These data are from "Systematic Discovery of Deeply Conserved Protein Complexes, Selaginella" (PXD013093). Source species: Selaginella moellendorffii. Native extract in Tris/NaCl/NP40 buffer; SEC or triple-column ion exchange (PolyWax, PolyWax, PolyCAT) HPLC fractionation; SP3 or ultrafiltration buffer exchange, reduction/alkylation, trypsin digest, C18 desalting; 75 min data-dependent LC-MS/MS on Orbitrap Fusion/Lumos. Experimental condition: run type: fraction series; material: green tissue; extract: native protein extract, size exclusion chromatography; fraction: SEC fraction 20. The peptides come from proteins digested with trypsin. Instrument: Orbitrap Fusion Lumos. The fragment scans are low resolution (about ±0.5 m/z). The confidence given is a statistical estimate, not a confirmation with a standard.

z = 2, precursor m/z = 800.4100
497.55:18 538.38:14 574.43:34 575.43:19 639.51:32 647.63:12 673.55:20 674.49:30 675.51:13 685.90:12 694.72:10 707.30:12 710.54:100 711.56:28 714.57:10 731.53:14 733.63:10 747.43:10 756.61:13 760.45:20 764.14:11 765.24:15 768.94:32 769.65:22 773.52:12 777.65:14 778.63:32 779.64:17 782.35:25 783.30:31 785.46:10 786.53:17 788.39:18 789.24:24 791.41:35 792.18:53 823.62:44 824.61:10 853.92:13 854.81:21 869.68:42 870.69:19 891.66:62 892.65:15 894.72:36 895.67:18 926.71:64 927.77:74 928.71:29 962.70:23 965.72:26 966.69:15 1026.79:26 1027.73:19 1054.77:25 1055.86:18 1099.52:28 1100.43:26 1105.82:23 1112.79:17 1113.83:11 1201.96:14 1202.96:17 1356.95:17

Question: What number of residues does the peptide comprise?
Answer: The peptide is 15 residues long.

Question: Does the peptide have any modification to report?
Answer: No.

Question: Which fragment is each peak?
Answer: 574.43 (y(5)), 673.55 (y(6)), 674.49 (b(6)), 675.51 (b(6) M+1), 714.57 (b(7)-NH3), 731.53 (b(7)), 765.24 (y(14) 2+), 791.41 (p-H2O 2+), 869.68 (y(8)), 870.69 (y(8) M+1), 926.71 (y(9)), 927.77 (b(9)), 928.71 (b(9) M+1), 1026.79 (b(10)), 1027.73 (b(10) M+1), 1054.77 (y(10)), 1055.86 (y(10) M+1)

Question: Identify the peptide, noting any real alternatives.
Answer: APTEFQGPVVGDINR
Confidence: 99%

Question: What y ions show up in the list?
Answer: y5, y6, y8, y9, y10 and y14.

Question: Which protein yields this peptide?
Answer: Elongation factor G, mitochondrial (SELMODRAFT_153736, D8SAJ6), residues 607 to 621; the same sequence is also encoded elsewhere (other genes: 1).

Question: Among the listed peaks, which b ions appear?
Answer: b6, b7, b9 and b10.